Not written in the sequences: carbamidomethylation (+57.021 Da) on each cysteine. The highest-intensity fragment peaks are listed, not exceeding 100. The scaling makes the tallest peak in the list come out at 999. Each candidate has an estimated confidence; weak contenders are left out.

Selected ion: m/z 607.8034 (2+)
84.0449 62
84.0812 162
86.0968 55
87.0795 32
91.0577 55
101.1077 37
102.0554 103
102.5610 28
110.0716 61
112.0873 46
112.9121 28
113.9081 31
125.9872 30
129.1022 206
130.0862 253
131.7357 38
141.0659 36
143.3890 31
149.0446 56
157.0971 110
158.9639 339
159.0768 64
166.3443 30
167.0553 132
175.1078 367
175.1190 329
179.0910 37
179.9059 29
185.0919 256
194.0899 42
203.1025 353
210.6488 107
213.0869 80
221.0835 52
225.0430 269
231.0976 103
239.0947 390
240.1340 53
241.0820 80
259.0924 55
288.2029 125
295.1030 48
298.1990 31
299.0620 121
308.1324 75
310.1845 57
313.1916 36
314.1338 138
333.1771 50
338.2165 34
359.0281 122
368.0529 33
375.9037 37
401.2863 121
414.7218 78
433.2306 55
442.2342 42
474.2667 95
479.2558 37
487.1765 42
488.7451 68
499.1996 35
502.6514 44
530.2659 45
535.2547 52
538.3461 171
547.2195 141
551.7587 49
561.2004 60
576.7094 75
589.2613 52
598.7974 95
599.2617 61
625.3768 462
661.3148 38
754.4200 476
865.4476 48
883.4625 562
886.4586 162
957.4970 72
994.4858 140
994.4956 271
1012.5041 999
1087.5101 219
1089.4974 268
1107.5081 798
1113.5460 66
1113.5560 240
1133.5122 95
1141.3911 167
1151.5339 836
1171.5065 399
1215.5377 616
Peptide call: TTEEESHIIR
Estimated probability: 0.99
Molecular formula: C50H83N15O20
Calculated mass: 1213.5939 Da
Error: -1.3 ppm
From protein: Blue (Type 1) copper domain protein (NCAV_1584, A0A2K5AT05)
Protein positions: 2-11
Measured neutral mass: 1213.592 Da
Peak identities: 175.1190 = y1, 288.2029 = y2, 401.2863 = y3, 538.3461 = y4, 625.3768 = y5, 313.1916 = y5^2+, 754.4200 = y6, 883.4625 = y7, 442.2342 = y7^2+, 1012.5041 = y8, 1113.5560 = y9, 203.1025 = b2, 865.4476 = y7-H2O, 433.2306 = y7-H2O^2+, 994.4956 = y8-H2O, 185.0919 = b2-H2O, 314.1338 = b3-H2O, 175.1078 = a2, 598.7974 = precursor-H2O^2+, 84.0449 = imm. E-H2O, 86.0968 = imm. L/I, 102.0554 = imm. E, 110.0716 = imm. H, 112.0873 = imm. R-NH3

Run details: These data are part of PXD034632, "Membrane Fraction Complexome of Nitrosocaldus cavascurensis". The sample was sourced from Candidatus Nitrosocaldus cavascurensis. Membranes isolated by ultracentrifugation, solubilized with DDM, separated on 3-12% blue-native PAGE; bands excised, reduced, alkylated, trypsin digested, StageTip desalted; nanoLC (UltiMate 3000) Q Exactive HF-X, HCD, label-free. Conditions of this sample: material: cell membrane fraction; medium: freshwater medium with 1 mM ammonium chloride and 1 mM pyruvate; setting: bioreactor batch culture at 68 °C, pH 7.0; extract: n-dodecyl-beta-D-maltoside solubilized membrane proteins, blue-native PAGE gel bands. The peptides come from proteins digested with trypsin. Peaks come from MaxQuant's processed lists, in which most multiply charged fragments are given as 1+.